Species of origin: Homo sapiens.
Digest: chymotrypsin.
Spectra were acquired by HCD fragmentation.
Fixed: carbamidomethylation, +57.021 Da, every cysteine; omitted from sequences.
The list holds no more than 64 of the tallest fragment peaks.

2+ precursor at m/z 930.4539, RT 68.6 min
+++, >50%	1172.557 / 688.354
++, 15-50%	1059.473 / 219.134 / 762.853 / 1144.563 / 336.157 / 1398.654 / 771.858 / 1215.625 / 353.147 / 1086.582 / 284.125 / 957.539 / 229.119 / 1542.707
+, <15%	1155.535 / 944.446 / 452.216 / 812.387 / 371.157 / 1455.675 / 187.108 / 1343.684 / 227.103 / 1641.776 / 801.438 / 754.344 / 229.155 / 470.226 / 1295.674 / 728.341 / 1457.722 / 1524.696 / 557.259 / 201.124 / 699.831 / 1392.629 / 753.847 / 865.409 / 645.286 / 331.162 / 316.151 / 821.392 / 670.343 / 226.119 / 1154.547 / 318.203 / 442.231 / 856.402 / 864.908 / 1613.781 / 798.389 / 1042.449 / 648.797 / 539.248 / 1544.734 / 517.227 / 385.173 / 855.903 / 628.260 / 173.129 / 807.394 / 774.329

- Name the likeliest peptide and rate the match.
  LDSSNQEERLPEGSVSL [0.99]

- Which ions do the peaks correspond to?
  187.108,SV internal
201.124,a2
219.134,y2
227.103,PE internal
229.119,b2
284.125,PEG internal
316.151,b3
318.203,y3
331.162,GSVS internal
371.157,PEGS internal
385.173,b4-H2O
470.226,PEGSV internal
517.227,b5
557.259,PEGSVS internal
628.260,b6-NH3
645.286,b6
670.343,y7-H2O
688.354,y7
699.831,b12^2
728.341,b13^2
762.853,b14-H2O^2
771.858,b14^2
774.329,b7
801.438,y8
807.394,y15-H2O^2
812.387,b15-H2O^2
821.392,b15^2
855.903,b16-H2O^2
856.402,b16-NH3^2
864.908,b16^2
865.409,b16^2 M+1
957.539,y9
1042.449,b9-NH3
1059.473,b9
1086.582,y10
1144.563,a10
1154.547,b10-H2O
1155.535,b10-NH3
1172.557,b10
1215.625,y11
1343.684,y12
1398.654,b12
1455.675,b13
1457.722,y13
1524.696,b14-H2O
1542.707,b14
1613.781,y15-H2O
1641.776,b15